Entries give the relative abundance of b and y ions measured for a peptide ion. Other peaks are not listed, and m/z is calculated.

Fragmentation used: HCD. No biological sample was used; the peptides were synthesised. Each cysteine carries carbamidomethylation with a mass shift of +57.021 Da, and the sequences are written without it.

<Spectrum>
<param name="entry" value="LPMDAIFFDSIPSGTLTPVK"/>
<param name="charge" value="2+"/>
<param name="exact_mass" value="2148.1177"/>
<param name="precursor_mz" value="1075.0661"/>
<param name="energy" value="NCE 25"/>
<productMz>147.113 211.144 342.185 343.234 444.282 457.212 528.249 641.333 715.435 788.401 802.467 899.520 935.470 1012.604 1018.524 1050.496 1099.636 1137.529 1214.663 1250.613 1361.731 1508.800 1621.884 1692.921</productMz>
<abundance>292 534 238 3249 891 1241 4594 5146 327 2268 309 9999 1194 866 1144 1721 2156 853 3044 1898 3615 5742 1003 339</abundance>
<label>"y1" "b2" "b3" "y3" "y4" "b4" "b5" "b6" "y7" "b7" "y8" "y9" "b8" "y10" "y19^2" "b9" "y11" "b10" "y12" "b11" "y13" "y14" "y15" "y16"</label>
</Spectrum>

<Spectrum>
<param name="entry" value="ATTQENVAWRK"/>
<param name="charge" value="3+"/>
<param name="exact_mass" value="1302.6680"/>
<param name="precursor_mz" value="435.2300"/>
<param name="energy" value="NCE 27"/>
<productMz>147.113 173.092 280.669 303.214 330.203 451.746 489.293 515.775 560.330 566.299 616.823 659.399 773.442 902.484</productMz>
<abundance>1345 2477 422 447 349 1186 2015 3193 3042 9999 3049 804 1269 1511</abundance>
<label>"y1" "b2" "y4^2" "y2" "y5^2" "y7^2" "y3" "y8^2" "y4" "y9^2" "y10^2" "y5" "y6" "y7"</label>
</Spectrum>

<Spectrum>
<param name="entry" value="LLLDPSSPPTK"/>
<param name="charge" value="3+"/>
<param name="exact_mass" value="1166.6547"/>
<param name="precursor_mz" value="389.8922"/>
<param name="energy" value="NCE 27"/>
<productMz>147.113 227.175 345.213 442.266 529.298 713.383 828.410</productMz>
<abundance>4209 9999 2727 9301 5263 3423 2583</abundance>
<label>"y1" "b2" "y3" "y4" "y5" "y7" "y8"</label>
</Spectrum>

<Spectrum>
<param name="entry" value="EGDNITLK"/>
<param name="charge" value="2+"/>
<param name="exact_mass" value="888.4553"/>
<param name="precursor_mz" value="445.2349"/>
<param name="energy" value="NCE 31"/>
<productMz>147.113 187.071 260.197 352.203 361.245 474.329 588.372 703.398 760.420</productMz>
<abundance>9281 166 5048 67 9999 2981 1653 1112 1399</abundance>
<label>"y1" "b2" "y2" "y6^2" "y3" "y4" "y5" "y6" "y7"</label>
</Spectrum>

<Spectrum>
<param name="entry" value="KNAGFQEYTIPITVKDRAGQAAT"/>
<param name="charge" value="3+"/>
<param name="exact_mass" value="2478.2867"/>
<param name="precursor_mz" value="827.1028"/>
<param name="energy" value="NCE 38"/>
<productMz>120.066 191.103 243.145 314.182 323.669 371.204 388.190 447.220 518.272 520.246 559.302 646.331 664.370 674.358 775.373 789.385 917.480 917.489 938.437 1016.548 1039.484 1117.596 1152.568 1230.680 1327.733</productMz>
<abundance>2786 610 1958 885 530 975 1215 745 3243 1165 539 2854 2262 7227 6781 4020 8228 8228 2356 4967 4326 8667 2512 1843 9999</abundance>
<label>"y1" "y2" "b2" "b3" "b6^2" "b4" "b7^2" "y5" "b5" "b9^2" "y11^2" "b6" "y13^2" "y7" "b7" "y8" "y9" "y17^2" "b8" "y10" "b9" "y11" "b10" "y12" "y13"</label>
</Spectrum>

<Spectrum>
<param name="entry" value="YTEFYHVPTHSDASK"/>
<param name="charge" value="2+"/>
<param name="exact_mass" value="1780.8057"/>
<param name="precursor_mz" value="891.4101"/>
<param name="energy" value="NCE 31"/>
<productMz>147.113 234.145 265.118 305.182 394.161 420.209 507.241 539.767 541.229 621.299 644.300 681.809 694.833 704.293 739.323 745.348 759.355 774.841 809.878 818.357 841.352 842.400 940.420 941.469 1078.528 1138.520 1241.591 1388.659 1477.638 1517.702</productMz>
<abundance>323 665 829 935 1405 624 1217 201 1116 308 1363 304 493 420 1126 424 693 423 654 370 3625 9999 2895 3064 2384 198 1459 351 334 330</abundance>
<label>"y1" "y2" "b2" "y3" "b3" "y4" "y5" "y10^2" "b4" "y11^2" "y6" "b11^2" "y12^2" "b5" "b12^2" "y7" "y13^2" "b13^2" "y14^2" "b14^2" "b6" "y8" "b7" "y9" "y10" "b9" "y11" "y12" "b12" "y13"</label>
</Spectrum>

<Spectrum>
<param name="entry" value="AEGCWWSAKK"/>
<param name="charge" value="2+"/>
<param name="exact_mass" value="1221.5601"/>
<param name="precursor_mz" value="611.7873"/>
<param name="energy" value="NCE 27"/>
<productMz>147.113 201.087 258.108 275.208 346.245 418.139 433.277 483.237 511.747 576.269 604.218 619.356 790.298 805.436 877.330 948.367 965.466 1022.488 1076.462 1151.530</productMz>
<abundance>2101 4411 858 1197 818 904 3105 1238 9999 3484 468 3166 465 3921 307 420 1207 8261 330 168</abundance>
<label>"y1" "b2" "b3" "y2" "y3" "b4" "y4" "y7^2" "y8^2" "y9^2" "b5" "y5" "b6" "y6" "b7" "b8" "y7" "y8" "b9" "y9"</label>
</Spectrum>

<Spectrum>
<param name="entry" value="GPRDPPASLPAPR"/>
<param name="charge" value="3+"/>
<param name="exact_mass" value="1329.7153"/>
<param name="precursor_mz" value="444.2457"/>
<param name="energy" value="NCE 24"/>
<productMz>155.081 175.119 220.634 262.135 272.172 277.176 310.661 343.209 346.180 389.696 404.737 426.210 440.262 446.238 453.264 494.764 523.262 553.346 588.828 640.378 691.352 711.415 778.384 891.468</productMz>
<abundance>59 100 3393 179 275 220 359 294 528 1164 55 434 9999 848 216 44 177 249 41 567 335 155 1231 662</abundance>
<label>"b2" "y1" "y4^2" "b5^2" "y2" "y5^2" "b6^2" "y3" "b7^2" "b8^2" "y8^2" "b4" "y4" "b9^2" "y9^2" "b10^2" "b5" "y5" "y11^2" "y6" "b7" "y7" "b8" "b9"</label>
</Spectrum>